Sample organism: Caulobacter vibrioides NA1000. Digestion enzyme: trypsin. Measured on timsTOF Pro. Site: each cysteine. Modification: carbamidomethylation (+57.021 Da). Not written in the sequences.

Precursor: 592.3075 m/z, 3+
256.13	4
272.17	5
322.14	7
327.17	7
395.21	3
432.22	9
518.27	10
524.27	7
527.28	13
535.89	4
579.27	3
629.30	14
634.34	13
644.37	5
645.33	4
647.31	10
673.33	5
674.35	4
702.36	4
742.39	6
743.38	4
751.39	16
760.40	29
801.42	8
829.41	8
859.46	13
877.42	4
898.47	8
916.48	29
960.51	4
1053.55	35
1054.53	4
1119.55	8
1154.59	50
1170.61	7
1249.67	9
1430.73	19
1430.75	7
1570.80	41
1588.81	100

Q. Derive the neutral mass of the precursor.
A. 1773.901 Da [(m/z − 1.00728) × 3].

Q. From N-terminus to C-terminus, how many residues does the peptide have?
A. It contains 18 residues.

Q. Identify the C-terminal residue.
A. R, that is, arginine.

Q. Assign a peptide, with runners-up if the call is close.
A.
1. SVSAYITHGVLSGAAADR (prob. 99%)

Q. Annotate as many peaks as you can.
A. 432.22 [y4]; 647.31 [y7]; 760.40 [y8]; 859.46 [y9]; 916.48 [y10]; 1053.55 [y11]; 527.28 [y11^2]; 1154.59 [y12]; 634.34 [y13^2]; 1430.73 [y14]; 751.39 [y15^2]; 1588.81 [y16]; 743.38 [b16^2]; 629.30 [y7-H2O]; 742.39 [y8-H2O]; 898.47 [y10-H2O]; 518.27 [y11-H2O^2]; 1249.67 [y13-H2O]; 1570.80 [y16-H2O]; 256.13 [b3-H2O]; 327.17 [b4-H2O]; 322.14 [int. SAY]; 395.21 [int. THGV]

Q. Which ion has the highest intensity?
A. The peak at m/z 1588.81 is the ion y16, which here means the last 16 residues (SAYITHGVLSGAAADR), charge 1+.